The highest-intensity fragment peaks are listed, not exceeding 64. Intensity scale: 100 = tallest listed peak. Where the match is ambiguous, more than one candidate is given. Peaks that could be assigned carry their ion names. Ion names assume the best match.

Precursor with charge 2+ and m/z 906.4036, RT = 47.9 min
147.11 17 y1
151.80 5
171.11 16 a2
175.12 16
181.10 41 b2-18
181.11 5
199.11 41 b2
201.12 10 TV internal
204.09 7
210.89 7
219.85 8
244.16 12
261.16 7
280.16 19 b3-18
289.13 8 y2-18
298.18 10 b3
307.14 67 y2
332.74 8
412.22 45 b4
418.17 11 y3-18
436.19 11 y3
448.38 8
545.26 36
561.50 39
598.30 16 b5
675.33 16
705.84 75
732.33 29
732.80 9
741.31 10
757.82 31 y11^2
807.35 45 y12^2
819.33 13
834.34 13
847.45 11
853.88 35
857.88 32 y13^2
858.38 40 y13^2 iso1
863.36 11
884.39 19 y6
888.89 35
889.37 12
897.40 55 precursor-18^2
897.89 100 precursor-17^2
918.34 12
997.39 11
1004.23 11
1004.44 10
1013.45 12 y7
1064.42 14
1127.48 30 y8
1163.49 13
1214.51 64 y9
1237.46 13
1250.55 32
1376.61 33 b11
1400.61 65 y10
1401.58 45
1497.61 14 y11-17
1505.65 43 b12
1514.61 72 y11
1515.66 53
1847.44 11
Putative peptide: PTVNWSNERYEEC[Carbamidomethyl]K
Confidence in the match: 99%
Calculated mass: 1810.7944 Da; Error: -1.0 ppm; Matched intensity: 60%; Cleavages seen: 11 of 13; Protein match: Eukaryotic peptide chain release factor GTP-binding subunit ERF3A (GSPT1, P15170); Location: 225-238; Protein's organism: Homo sapiens; Precursor neutral mass: 1810.793 Da; Order not shown by the fragments: R9-E11

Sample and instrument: The origin of the sample is Homo sapiens. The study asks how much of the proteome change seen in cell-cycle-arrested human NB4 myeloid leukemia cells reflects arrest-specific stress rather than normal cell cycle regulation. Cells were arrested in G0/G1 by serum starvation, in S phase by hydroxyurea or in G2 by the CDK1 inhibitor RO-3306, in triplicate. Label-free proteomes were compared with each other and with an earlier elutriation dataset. Sample details: strain: NB4; material: cells; medium: RPMI-1640; method: label-free nanoLC-MS/MS, Q Exactive, Top10 HCD. Fragmented using HCD.